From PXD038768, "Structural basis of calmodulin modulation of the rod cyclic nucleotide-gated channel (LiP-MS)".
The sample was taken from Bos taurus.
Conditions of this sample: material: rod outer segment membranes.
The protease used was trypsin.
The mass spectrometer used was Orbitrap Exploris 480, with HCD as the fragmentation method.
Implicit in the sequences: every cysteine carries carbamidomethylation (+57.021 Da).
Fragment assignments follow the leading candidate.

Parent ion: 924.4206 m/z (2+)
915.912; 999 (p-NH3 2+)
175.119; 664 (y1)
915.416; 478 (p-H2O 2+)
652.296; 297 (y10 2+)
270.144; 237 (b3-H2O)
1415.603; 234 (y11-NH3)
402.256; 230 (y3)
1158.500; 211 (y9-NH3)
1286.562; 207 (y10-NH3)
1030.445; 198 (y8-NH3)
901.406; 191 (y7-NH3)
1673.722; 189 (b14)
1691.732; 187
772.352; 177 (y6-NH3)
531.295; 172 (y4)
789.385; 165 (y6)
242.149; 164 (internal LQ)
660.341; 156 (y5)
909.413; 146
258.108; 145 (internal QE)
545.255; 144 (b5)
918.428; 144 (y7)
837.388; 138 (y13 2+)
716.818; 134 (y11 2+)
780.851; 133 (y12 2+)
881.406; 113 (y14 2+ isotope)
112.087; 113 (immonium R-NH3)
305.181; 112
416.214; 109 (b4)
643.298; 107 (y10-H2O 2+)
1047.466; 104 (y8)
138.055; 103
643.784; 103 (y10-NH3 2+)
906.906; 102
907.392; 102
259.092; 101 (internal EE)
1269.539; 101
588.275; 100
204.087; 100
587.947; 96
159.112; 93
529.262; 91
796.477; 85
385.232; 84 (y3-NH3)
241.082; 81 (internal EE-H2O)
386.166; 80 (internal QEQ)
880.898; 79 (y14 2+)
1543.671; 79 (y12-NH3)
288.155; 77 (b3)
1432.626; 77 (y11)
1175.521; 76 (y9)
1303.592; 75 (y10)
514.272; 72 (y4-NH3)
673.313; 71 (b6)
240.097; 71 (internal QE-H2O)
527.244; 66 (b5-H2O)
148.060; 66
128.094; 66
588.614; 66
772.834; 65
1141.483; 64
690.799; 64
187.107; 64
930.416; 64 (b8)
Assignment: SSLQEQQEEEEEARR
ID confidence: 99%
Error: -1.4 ppm | Matched intensity: 80% | Backbone bonds with an ion: 13 of 14 | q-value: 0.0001 | Protein match: Myosin-10 (MYH10, Q27991) | Species: Bos taurus | Measured neutral mass: 1846.827 Da | Residues whose order the peaks leave open: A13-R14